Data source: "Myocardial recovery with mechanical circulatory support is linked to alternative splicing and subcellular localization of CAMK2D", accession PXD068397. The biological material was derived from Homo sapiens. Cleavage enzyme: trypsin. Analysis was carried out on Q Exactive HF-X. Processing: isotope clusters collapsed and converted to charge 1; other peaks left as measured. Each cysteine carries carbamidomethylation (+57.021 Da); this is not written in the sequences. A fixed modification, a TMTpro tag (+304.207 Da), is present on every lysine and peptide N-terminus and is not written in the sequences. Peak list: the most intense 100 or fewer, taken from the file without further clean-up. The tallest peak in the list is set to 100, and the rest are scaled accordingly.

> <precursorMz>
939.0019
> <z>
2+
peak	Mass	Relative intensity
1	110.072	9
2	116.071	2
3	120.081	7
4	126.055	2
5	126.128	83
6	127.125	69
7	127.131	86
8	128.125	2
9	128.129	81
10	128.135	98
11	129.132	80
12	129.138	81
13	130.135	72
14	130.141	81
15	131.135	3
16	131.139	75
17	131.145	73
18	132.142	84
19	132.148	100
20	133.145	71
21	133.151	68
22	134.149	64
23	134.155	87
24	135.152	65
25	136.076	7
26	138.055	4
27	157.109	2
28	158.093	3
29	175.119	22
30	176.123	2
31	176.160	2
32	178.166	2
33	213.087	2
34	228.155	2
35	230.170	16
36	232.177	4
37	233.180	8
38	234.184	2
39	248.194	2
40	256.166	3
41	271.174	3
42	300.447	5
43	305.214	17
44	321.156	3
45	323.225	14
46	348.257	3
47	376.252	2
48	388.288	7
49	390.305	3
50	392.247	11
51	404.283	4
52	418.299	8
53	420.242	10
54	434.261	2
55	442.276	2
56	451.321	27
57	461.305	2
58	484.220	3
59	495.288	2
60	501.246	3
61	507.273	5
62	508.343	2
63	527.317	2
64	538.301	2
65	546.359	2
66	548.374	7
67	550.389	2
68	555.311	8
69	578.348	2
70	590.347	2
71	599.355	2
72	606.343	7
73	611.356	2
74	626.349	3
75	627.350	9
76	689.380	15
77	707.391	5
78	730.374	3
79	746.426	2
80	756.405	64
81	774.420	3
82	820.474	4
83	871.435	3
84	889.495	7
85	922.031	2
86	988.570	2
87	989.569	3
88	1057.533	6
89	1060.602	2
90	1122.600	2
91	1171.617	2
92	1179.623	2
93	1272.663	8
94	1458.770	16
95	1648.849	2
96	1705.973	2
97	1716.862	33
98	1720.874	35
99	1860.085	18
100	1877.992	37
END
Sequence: DSVTISVDGVVYYR
Conf.: near certain, 99%
Alternatives: -
Modified residues: only the fixed ones
Molecular formula: C78[13C]7H134N18[15N]2O27
Matched intensity: 82%
Protein match: Stomatin (STOM, P27105)
Protein positions: 112-125
Neutral mass: 1875.989 Da
Explained peaks: reporter ion 132.148; reporter ion 128.135; reporter ion 134.155; reporter ion 127.131; reporter ion 132.142; reporter ion 126.128; reporter ion 130.141; reporter ion 129.138; reporter ion 128.129; reporter ion 129.132; reporter ion 131.139; reporter ion 131.145; reporter ion 130.135; reporter ion 133.145; reporter ion 127.125; reporter ion 133.151; reporter ion 135.152; reporter ion 134.149; y(6) 756.405; y(1) 175.119; whole tag 305.214; b(4)-H2O 689.380; a(1) 392.247; b(1) 420.242; b(3) 606.343; immonium Y 136.076; b(6)-H2O 889.495; y(9) 1057.533; b(2) 507.273; b(4) 707.391; b(5) 820.474; y(3) 501.246; int(GVV) 256.166; y(3)-NH3 484.220; y(2)-NH3 321.156; y(1)-NH3 158.093; y(7) 871.435; reporter ion 131.135; y(1) iso1 176.123; reporter ion 128.125; a(3) 578.348; y(1)-H2O 157.109; b(7)-H2O 988.570